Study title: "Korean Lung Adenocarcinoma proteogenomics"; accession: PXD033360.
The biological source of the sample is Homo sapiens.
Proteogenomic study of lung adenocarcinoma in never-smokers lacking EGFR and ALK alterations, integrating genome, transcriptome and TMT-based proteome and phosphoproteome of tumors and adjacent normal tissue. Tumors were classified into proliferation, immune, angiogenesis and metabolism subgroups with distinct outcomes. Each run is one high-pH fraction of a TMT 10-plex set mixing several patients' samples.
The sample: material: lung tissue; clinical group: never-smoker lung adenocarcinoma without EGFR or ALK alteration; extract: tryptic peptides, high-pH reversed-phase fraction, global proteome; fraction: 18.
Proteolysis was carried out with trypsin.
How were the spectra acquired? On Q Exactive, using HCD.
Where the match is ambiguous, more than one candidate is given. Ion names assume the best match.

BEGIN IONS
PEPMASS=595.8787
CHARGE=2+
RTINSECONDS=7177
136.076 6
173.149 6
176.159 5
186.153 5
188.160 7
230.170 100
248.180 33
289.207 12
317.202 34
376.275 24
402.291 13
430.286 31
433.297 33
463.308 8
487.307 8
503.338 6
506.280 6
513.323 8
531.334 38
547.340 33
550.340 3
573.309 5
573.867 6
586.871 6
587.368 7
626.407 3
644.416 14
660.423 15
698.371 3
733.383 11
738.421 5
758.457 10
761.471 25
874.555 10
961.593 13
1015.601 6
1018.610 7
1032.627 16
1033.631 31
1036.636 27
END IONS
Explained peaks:
376.28  y1 +K(tmt)
433.30  y2 +G
547.34  y3 +N
660.42  y4 +I
761.47  y5 +T
874.56  y6 +L
317.20  b1 +(tmt)-S
430.29  b2 +L
531.33  b3 +T
644.42  b4 +I
758.46  b5 +N
513.32  b3-H2O
626.41  b4-H2O
289.21  a1
402.29  a2
503.34  a3
586.87  prec-H2O^2+
587.37  prec-NH3^2+
230.17  intact tag
Peptide matches:
* (tmt)-SLTINGK(tmt), probability 99%
PTMs: a TMT 6/10/11-plex tag on the N-terminus and a TMT 6/10/11-plex tag on K7; Monoisotopic mass: 1189.7436 Da; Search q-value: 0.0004; Source protein: Isoform B of DnaJ homolog subfamily B member 6 (DNAJB6, O75190-2); Position in protein: 226-232; Taxon: Homo sapiens; Precursor neutral mass: 1189.743 Da; Stretches of unproven order: none